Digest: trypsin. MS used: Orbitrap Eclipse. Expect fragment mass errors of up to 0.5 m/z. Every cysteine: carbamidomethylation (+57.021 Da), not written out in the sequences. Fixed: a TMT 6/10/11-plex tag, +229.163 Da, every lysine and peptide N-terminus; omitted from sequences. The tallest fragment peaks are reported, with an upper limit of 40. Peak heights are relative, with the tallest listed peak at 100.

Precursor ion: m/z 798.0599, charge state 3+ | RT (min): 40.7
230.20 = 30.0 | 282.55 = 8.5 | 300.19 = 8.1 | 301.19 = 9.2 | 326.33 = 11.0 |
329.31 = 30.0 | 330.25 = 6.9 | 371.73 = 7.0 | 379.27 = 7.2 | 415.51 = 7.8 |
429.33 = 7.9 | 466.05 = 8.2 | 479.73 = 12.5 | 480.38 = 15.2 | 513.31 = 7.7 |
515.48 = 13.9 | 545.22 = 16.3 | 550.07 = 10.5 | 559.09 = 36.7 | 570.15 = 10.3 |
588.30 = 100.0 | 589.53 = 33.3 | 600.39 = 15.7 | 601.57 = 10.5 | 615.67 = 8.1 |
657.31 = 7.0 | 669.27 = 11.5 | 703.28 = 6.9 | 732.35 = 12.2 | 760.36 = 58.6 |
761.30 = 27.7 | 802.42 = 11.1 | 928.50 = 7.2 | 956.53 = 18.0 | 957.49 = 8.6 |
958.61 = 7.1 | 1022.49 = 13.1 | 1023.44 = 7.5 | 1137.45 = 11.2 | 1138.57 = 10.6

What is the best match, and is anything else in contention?
VPSSCPVVTVDGYVDPSGGDR
Probability: 99%

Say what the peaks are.
- y6, 588.30
- b5, 760.36
- b1, 329.31
- b5 13C, 761.30
- b7, 956.53
- b4, 600.39
- y10, 1022.49
- y13++, 669.27
- y11, 1137.45
- y8, 802.42
- b7 13C, 957.49
- b6++, 429.33
- b3, 513.31
- y10 13C, 1023.44
- a7, 928.50
- y7, 703.28

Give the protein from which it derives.
Mothers against decapentaplegic homolog 4 (Smad4, P97471), residues 340 to 360.

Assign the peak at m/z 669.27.
m/z 669.27 is labelled y13++, which refers to the last 13 residues (TVDGYVDPSGGDR), charge 2+.